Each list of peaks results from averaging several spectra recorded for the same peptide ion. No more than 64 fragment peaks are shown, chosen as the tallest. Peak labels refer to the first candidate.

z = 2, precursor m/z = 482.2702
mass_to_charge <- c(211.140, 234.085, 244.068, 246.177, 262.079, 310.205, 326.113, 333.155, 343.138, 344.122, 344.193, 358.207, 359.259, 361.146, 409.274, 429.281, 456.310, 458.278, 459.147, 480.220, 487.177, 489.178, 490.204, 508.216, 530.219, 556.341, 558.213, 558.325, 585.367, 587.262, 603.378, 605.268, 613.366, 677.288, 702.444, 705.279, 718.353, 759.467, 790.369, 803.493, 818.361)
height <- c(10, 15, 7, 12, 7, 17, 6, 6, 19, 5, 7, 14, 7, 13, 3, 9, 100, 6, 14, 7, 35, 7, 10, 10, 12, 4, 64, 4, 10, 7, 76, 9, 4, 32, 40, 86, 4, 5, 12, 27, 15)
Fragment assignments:
211.140,internal PL
234.085,a2+
244.068,b2-H2O+
246.177,y2+
262.079,b2+
310.205,internal PLV
333.155,a3+
343.138,b3-H2O+
344.193,internal VFP
358.207,internal FPL
359.259,y3+
361.146,b3+
456.310,y4+
480.220,a4+
490.204,b4-H2O+
508.216,b4+
587.262,b5-H2O+
603.378,y5+
605.268,b5+
702.444,y6+
718.353,b6+
803.493,y7+
Best hit: C(cam)TVFPLVK
Certainty: almost certain
Mods: carbamidomethylation on C1
Formula: C45H74N10O11S
Monoisotopic mass: 962.5259 Da
Share of listed intensity explained: 56%
Order not fixed by the main ion series: V7-K8

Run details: The sample material stems from Zea mays. Fragmentation: CID.